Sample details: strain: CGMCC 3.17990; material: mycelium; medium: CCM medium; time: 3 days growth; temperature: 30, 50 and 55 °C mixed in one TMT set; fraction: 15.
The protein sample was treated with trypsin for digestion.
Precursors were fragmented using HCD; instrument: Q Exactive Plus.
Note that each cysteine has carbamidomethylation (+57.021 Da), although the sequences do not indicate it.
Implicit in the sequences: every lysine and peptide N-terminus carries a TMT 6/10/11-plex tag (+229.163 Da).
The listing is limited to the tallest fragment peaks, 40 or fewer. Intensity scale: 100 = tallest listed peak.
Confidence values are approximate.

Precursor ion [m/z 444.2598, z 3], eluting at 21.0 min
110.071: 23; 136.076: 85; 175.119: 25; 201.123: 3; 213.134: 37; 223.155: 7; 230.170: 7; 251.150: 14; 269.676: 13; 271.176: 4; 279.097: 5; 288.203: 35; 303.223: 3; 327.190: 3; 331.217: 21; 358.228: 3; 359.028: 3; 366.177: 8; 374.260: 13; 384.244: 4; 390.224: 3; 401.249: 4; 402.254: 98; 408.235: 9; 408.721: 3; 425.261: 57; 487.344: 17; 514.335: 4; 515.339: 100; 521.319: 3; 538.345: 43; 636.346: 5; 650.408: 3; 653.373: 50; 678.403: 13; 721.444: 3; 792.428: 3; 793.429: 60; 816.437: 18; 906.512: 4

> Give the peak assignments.
175.119 (y1), 288.203 (y2), 425.261 (y3), 213.134 (y3^2), 538.345 (y4), 269.676 (y4^2), 653.373 (y5), 327.190 (y5^2), 816.437 (y6), 408.721 (y6^2), 331.217 (b1), 402.254 (b2), 515.339 (b3), 678.403 (b4), 793.429 (b5), 906.512 (b6), 271.176 (y2-NH3), 408.235 (y3-NH3), 521.319 (y4-NH3), 636.346 (y5-NH3), 384.244 (b2-H2O), 303.223 (a1), 374.260 (a2), 487.344 (a3), 650.408 (a4), 223.155 (int LH-CO), 251.150 (int LH), 279.097 (int YD), 366.177 (int DLH), 110.071 (imm(H)), 136.076 (imm(Y)), 230.170 (intact tag)

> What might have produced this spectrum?
TALYDLHLR
Reliability: very high, 99%
Close rivals: n/a

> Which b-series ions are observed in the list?
b1, b2, b3, b4, b5 and b6.

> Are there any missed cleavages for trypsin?
Missed cleavages: none.

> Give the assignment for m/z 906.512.
Peak m/z 906.512 -> b6: the first 6 residues (TALYDL), charge 1+.